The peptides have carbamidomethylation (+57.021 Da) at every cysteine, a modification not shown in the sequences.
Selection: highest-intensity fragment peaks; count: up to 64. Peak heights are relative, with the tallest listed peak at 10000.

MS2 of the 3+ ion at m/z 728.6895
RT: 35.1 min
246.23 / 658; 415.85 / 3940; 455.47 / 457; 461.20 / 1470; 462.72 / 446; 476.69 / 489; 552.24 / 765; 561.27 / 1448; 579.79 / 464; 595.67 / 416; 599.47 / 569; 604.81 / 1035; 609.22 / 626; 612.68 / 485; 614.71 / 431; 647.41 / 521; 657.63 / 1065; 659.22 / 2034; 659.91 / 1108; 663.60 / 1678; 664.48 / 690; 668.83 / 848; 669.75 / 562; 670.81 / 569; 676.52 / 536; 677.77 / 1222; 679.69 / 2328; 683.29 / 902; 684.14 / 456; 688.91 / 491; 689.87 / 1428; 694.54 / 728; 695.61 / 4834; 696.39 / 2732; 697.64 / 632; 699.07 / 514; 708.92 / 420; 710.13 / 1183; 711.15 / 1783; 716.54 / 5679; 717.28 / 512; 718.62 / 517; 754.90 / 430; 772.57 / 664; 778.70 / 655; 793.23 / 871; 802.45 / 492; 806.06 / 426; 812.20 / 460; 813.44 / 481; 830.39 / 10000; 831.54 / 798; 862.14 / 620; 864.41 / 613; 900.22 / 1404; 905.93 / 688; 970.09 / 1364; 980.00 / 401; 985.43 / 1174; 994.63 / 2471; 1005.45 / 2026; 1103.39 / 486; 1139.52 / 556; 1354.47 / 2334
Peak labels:
- y2, 246.23
- y8(2+), 415.85
- y4, 461.20
- b12-18(2+), 561.27
- b13-18(2+), 604.81
- y6-17, 659.22
- b14-18(2+), 668.83
- b14(2+), 677.77
- b15-18(2+), 717.28
- b16(2+), 754.90
- b8, 793.23
- y16(2+), 802.45
- y8-17, 813.44
- y8, 830.39
- y8 13C, 831.54
- b9, 864.41
- b19(2+), 905.93
- b20(2+), 970.09
- y20-18(2+), 985.43
- y20(2+), 994.63
- b21(2+), 1005.45
- b12, 1139.52
- b14, 1354.47
Leading candidate: PVPSLSDPASTSSQPGSQSQAR (probable)
Chemical formula: C89H146N28O36 | Mass error: +0.6 ppm | Intensity explained: 47% | Bond coverage: 11 of 21 | Protein match: Arf-GAP domain and FG repeat-containing protein 2 (Agfg2, Q80WC7) | Protein's organism: Mus musculus | Cleavage: one end was not made by the enzyme

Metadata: The biological source of the sample is Mus musculus. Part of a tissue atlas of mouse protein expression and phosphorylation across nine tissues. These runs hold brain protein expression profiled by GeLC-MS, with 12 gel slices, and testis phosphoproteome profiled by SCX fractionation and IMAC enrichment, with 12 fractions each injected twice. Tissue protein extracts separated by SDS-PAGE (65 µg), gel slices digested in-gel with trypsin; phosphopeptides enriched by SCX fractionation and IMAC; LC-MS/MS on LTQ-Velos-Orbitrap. Experimental condition: run type: fraction series; material: testis; extract: phosphopeptides, SCX-IMAC enrichment; fraction: 6. Peptides were produced with trypsin as the protease. Fragmentation mode: CID. Low-resolution MS/MS; allow 0.5 m/z on fragment masses.